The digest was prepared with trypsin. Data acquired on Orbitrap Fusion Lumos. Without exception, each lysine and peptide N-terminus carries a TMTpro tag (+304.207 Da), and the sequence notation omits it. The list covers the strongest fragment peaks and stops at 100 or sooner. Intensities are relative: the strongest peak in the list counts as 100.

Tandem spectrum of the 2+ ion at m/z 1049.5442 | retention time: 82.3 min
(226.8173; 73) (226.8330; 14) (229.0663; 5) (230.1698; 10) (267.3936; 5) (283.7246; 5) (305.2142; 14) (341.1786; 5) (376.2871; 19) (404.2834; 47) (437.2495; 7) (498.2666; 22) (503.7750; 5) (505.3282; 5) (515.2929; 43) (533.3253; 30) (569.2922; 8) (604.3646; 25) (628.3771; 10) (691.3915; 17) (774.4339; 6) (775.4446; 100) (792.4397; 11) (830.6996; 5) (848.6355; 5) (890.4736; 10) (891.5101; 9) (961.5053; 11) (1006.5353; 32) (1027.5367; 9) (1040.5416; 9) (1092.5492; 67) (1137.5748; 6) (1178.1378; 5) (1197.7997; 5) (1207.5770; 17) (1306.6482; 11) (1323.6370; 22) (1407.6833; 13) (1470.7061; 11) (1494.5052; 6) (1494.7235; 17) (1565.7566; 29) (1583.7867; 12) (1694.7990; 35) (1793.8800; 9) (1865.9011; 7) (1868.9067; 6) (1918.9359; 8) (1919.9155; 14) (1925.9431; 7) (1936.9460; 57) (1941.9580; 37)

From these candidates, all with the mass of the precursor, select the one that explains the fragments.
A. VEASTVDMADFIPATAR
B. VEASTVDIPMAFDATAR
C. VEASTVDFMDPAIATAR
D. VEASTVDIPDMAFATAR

Choice A, VEASTVDMADFIPATAR.

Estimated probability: 99%
Assigned peaks: y5 at 515.29; y6 at 628.38; y7 at 775.44; y8 at 890.47; y9 at 961.51; y10 at 1092.55; y11 at 1207.58; y12 at 1306.65; y13 at 1407.68; y14 at 1494.72; y15 at 1565.76; y16 at 1694.80; b1 at 404.28; b2 at 533.33; b3 at 604.36; b4 at 691.39; b5 at 792.44; b6 at 891.51; b7 at 1006.54; b8 at 1137.57; b10 at 1323.64; b11 at 1470.71; b12 at 1583.79; y5-17 at 498.27; b5-18 at 774.43; a1 at 376.29; a2 at 505.33; precursor-18(2+) at 1040.54; int(PATA) at 341.18; whole tag at 305.21